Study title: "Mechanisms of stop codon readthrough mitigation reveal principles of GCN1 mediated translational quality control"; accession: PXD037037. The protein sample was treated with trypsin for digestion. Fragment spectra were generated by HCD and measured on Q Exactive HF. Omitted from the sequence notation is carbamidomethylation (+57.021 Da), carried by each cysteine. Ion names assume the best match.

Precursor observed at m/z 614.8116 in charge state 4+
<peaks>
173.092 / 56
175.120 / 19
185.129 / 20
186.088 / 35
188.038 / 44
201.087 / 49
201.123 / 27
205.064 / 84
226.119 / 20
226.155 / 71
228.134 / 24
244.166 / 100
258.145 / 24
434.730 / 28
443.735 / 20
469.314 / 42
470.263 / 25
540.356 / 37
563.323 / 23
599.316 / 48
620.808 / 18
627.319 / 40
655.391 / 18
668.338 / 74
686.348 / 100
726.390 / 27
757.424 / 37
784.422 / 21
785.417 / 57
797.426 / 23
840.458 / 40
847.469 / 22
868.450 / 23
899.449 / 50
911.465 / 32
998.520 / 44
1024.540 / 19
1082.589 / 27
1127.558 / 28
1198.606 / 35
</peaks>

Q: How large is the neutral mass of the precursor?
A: With 1.00728 as the proton mass, (m/z − 1.00728) × 4 = 2455.217 Da.

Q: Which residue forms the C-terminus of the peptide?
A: Lysine (K).

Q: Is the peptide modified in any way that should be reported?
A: Modifications to report: none.

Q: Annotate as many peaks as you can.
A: y2 244.17, y4 469.31, y5 540.36, y7 784.42, y8 899.45, y9 998.52, y10 1127.56, y11 1198.61, b5 599.32, b6 686.35, b7 785.42, b8++ 443.74, y2-H2O 226.16, b6-H2O 668.34, b8-H2O 868.45, b8-H2O++ 434.73, b12-H2O++ 620.81, a7 757.42, int(TA) 173.09, int(LA) 185.13, int(AE) 201.09, int(VT) 201.12

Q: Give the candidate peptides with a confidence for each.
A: RLAEESVTATAEAEVDEDAPKPK
Chance of being right: 99%

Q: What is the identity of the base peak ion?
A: m/z 244.166 is due to y2, that is, the last 2 residues (PK), charge 1+.